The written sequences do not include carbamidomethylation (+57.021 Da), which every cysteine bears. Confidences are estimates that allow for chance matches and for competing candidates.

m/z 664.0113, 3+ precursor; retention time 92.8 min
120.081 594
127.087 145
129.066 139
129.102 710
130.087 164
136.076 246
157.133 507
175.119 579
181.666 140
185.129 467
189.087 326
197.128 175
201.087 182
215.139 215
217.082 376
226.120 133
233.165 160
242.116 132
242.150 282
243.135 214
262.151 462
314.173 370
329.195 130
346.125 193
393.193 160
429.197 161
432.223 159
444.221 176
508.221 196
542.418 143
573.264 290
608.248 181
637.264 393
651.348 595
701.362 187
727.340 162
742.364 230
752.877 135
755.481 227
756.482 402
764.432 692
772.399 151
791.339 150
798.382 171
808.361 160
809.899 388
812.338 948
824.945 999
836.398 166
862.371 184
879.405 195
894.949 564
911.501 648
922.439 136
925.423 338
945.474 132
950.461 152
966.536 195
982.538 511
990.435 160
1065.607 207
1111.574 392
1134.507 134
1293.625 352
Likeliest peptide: AGLAAGQKPTAVIFGCADSR [90%]
Modifications: only the fixed ones
Formula: C85H140N26O27S
Share of listed intensity explained: 23%
Source protein: Carbonic anhydrase 2 (mtcA2, P9WPJ9)
Order not shown by the fragments: A1-G2, A4-K8, P9-A11, F14-G15, C16-D18
What each peak is:
175.119: y1
262.151: y2
608.248: y5
812.338: y7
925.423: y8
1293.625: y12
129.066: b2
242.150: b3
966.536: b11
1065.607: b12
120.081: F immonium

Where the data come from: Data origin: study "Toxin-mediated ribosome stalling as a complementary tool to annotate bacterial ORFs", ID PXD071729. The sample analysed here came from Mycobacterium tuberculosis H37Rv. For digestion, trypsin was used. Analysis was carried out on Orbitrap Eclipse.